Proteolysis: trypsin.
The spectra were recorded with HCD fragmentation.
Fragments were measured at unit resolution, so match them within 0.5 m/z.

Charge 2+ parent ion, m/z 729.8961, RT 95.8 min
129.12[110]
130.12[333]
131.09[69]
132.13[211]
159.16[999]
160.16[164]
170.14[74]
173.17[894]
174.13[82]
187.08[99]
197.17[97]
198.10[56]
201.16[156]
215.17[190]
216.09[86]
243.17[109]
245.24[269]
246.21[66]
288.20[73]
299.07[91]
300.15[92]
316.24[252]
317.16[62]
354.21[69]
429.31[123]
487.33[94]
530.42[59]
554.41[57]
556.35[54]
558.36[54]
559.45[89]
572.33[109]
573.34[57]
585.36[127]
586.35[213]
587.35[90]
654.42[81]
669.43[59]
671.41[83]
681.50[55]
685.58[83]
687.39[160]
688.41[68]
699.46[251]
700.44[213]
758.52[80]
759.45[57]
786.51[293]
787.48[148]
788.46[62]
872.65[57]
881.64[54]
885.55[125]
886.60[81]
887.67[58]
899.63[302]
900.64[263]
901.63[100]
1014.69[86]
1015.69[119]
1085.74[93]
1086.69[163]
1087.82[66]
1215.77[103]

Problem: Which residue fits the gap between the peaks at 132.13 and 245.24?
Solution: Between the peaks lies a gap of 113.11, matching leucine or isoleucine (L/I), for which the residue mass is 113.08.

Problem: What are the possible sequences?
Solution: TVGGKEDVIWELL - 99%

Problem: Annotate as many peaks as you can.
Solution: {"y1": 132.13, "imm W": 159.16, "a2": 173.17, "b2": 201.16, "y2": 245.24, "b6-H2O": 554.41, "b6": 572.33, "b7-H2O": 669.43, "b7": 687.39, "b7 isotope": 688.41, "b8": 786.51, "b8 isotope": 787.48, "b9-H2O": 881.64, "b9": 899.63, "b10": 1085.74}

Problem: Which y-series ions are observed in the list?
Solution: y1 and y2.